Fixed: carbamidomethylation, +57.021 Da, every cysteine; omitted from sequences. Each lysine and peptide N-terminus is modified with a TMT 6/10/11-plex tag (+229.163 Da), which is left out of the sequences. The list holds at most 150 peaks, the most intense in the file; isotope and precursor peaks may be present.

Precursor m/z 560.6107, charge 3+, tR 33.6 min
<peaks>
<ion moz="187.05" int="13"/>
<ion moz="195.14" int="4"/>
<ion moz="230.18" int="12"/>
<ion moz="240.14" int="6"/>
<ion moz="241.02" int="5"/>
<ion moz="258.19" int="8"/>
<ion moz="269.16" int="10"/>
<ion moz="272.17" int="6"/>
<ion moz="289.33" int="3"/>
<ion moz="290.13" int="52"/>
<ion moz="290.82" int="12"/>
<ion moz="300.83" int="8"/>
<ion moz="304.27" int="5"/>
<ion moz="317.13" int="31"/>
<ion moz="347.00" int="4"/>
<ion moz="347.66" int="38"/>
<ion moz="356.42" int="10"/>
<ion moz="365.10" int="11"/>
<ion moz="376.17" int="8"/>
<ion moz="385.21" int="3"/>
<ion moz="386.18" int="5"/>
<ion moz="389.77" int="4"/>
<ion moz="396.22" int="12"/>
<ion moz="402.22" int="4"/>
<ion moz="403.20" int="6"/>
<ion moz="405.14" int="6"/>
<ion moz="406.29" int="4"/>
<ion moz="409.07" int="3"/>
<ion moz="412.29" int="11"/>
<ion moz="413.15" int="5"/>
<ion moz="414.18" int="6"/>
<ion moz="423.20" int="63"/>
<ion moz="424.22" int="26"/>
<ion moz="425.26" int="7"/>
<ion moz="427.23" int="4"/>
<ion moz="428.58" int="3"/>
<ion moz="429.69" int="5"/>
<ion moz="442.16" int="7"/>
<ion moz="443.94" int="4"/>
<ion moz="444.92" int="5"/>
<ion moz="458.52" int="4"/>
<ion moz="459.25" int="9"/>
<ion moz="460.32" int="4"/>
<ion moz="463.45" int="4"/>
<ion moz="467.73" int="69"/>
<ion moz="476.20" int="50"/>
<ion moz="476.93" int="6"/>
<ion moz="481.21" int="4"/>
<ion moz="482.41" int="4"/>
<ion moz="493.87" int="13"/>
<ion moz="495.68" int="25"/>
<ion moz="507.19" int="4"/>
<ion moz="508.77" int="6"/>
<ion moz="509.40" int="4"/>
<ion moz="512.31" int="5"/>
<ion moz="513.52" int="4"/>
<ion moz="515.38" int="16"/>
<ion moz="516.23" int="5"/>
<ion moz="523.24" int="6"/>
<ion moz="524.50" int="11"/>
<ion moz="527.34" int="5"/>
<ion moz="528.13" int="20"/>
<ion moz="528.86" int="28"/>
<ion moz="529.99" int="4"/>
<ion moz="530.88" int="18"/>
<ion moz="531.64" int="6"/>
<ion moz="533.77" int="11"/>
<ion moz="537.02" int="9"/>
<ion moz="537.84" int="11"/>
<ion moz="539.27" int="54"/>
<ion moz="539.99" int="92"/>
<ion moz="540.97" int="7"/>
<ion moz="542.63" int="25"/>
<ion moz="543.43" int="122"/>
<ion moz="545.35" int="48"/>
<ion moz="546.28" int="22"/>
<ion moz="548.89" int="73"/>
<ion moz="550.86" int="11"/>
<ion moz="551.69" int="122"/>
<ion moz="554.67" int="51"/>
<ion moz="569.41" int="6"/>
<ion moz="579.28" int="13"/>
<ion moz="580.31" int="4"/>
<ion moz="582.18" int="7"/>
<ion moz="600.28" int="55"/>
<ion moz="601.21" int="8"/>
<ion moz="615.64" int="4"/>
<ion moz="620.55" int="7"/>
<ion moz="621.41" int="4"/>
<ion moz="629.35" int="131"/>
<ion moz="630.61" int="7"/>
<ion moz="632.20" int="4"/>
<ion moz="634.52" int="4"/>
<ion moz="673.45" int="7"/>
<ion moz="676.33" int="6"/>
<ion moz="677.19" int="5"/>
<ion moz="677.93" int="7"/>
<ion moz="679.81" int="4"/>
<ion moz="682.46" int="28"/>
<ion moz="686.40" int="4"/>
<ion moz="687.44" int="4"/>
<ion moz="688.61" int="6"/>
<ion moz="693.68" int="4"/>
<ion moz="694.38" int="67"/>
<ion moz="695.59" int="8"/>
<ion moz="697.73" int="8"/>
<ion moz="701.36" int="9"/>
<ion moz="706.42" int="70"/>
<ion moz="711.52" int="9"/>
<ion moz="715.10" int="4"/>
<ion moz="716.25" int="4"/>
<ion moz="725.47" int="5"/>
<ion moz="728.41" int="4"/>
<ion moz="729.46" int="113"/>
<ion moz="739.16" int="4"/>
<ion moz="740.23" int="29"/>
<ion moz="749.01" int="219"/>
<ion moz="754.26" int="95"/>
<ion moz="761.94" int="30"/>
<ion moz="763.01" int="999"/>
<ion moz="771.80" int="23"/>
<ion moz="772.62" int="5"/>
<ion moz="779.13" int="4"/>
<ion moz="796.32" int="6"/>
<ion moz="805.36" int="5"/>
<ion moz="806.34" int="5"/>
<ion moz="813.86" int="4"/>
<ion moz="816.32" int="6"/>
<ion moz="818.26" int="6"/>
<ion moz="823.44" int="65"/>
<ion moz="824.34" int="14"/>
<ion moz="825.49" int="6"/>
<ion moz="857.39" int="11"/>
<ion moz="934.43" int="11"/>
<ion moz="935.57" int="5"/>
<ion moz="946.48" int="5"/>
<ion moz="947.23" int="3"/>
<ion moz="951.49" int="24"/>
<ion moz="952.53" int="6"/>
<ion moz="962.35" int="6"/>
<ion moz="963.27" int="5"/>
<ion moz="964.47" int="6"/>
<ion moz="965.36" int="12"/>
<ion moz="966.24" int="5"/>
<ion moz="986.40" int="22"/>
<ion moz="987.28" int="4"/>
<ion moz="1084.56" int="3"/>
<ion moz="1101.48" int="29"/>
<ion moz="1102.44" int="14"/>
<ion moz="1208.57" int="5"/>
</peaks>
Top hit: SPEGEQEDRPGLH (confidence 0.99)
Modifications: only the fixed ones
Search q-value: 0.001
Protein's organism: Homo sapiens
Explained peaks: y4 = 423.20, y5 2+ = 290.13, y6 = 694.38, y6 2+ = 347.66, y7 = 823.44, y8 = 951.49, y8 2+ = 476.20, y12 2+ = 682.46, b1 = 317.13, b3 = 543.43, b4 = 600.28, b5 = 729.46, b7 = 986.40, b8 = 1101.48, b8 2+ = 551.69, b9 2+ = 629.35, b11 2+ = 706.42, b12 2+ = 763.01, b12-H2O 2+ or b12-NH3 2+ = 754.26, precursor-H2O 3+ = 554.67, b4 13C = 601.21, y7 13C = 824.34, y8 13C = 952.53, b7 13C = 987.28, b8 13C = 1102.44

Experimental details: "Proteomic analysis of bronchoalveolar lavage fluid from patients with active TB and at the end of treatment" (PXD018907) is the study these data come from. The specimen is from Homo sapiens. Proteolysis: trypsin. Recorded with CID fragmentation (instrument: Orbitrap Fusion Lumos). Fragments were measured at unit resolution, so match them within 0.5 m/z.